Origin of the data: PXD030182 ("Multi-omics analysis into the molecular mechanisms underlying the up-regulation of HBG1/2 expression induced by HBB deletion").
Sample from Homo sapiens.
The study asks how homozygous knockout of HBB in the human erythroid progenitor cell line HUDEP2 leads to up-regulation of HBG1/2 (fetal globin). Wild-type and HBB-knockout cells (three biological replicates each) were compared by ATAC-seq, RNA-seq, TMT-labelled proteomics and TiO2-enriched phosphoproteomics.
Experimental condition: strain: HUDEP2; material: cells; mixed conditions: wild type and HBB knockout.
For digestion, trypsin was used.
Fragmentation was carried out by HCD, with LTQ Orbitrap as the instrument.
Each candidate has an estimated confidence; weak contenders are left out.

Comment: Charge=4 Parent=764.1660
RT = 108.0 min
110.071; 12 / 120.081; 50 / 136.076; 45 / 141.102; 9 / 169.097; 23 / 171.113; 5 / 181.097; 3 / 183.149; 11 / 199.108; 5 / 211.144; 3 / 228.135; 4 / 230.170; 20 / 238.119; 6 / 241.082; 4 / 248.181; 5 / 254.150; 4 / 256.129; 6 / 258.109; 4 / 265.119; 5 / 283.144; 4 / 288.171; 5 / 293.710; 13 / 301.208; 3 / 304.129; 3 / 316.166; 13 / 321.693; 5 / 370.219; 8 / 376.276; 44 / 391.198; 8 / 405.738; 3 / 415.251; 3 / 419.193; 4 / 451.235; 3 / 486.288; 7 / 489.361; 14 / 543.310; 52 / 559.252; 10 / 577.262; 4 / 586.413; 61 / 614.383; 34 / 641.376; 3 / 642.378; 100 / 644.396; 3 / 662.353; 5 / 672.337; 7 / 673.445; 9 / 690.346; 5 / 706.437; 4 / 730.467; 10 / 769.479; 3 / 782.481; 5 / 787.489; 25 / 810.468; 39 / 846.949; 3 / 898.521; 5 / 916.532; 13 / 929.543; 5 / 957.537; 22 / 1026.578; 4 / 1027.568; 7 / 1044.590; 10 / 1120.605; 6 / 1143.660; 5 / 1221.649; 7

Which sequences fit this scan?
1) (tmt)-AGGAGVPAFYTPTGYGTLVQEGGSPIK(tmt) | 0.99

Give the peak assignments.
120.081,imm(F)
136.076,imm(Y)
141.102,int PA-28
169.097,int PA
171.113,int TP-28
181.097,int TP-18
183.149,int PI-28
199.108,int TP
211.144,int PI
228.135,int VQ
230.170,tag ion
238.119,int PTG-18
254.150,int GVP
256.129,int PTG
258.109,int QE
265.119,int YT
293.710,y3^2
301.208,b1
316.166,int PAF
376.276,y1
415.251,b3
419.193,int PTGY
486.288,b4
489.361,y2
543.310,b5
577.262,int PTGYGT
586.413,y3
614.383,a6
642.378,b6
673.445,y4
730.467,y5
769.479,y6-18
787.489,y6
810.468,b8
898.521,y7-18
916.532,y7
929.543,a9
957.537,b9
1026.578,y8-18
1027.568,y8-17
1044.590,y8
1120.605,b10
1143.660,y9
1221.649,b11

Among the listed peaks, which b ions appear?
b1, b3, b4, b5, b6, b8, b9, b10 and b11.

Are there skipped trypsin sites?
Zero.

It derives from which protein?
Succinyl-CoA:3-ketoacid coenzyme A transferase 1, mitochondrial (OXCT1, P55809), residues 147 to 173.

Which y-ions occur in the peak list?
y1, y2, y3, y4, y5, y6, y7, y8 and y9.